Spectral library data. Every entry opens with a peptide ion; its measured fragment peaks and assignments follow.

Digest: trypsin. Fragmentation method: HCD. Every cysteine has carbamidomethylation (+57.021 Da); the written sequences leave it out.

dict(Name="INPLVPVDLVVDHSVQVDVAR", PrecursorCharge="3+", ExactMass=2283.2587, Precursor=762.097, peak_list=[(159.091, 17), (169.133, 85), (173.128, 13), (175.119, 42, "y1"), (183.113, 23), (183.149, 90), (185.164, 33), (197.128, 26), (199.180, 18), (200.139, 14, "a2"), (201.123, 37), (211.144, 100), (212.102, 17), (213.160, 16), (216.097, 21), (217.136, 37), (227.175, 14), (228.134, 43, "b2"), (229.116, 27), (245.131, 19), (310.211, 17, "int PLV"), (312.154, 76, "int PVD"), (315.166, 16, "int SVQ"), (325.186, 19, "b3"), (328.186, 15, "int VDL"), (342.202, 15), (345.224, 27, "y3"), (348.188, 18), (360.158, 52), (397.245, 17), (425.239, 40, "int PVDL"), (511.249, 19), (524.307, 16, "int PVDLV"), (822.377, 16), (873.477, 22, "y8"), (874.472, 25, "y16^2"), (1010.535, 40, "y9"), (1125.563, 27, "y10"), (1224.633, 31, "y11"), (1323.696, 12, "y12")])
Confidence: 0.99